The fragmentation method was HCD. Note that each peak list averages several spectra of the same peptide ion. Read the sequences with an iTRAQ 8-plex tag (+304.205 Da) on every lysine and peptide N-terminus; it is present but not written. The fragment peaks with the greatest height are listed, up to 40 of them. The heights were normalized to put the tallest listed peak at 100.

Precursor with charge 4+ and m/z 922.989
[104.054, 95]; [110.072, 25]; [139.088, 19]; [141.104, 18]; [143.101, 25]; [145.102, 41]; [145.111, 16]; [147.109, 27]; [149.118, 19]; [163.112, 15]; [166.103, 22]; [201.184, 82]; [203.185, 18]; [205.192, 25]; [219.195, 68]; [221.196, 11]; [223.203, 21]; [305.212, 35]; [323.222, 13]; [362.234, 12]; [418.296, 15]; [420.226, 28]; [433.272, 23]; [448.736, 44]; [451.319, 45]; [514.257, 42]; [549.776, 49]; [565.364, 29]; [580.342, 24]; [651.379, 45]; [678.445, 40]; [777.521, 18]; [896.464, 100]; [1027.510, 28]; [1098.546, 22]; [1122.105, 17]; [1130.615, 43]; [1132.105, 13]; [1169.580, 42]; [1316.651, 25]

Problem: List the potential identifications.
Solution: GAFAMGGMAAFIPSKDEEHNNQVLNK [99%]

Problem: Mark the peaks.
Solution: 451.319 y1, 565.364 y2, 678.445 y3, 777.521 y4, 1130.615 y14++, 362.234 b1, 433.272 b2, 580.342 b3, 651.379 b4, 896.464 b7, 1027.510 b8, 1098.546 b9, 1169.580 b10, 1316.651 b11, 1122.105 y14-NH3++, 104.054 Imm-M, 110.072 Imm-H, 305.212 whole tag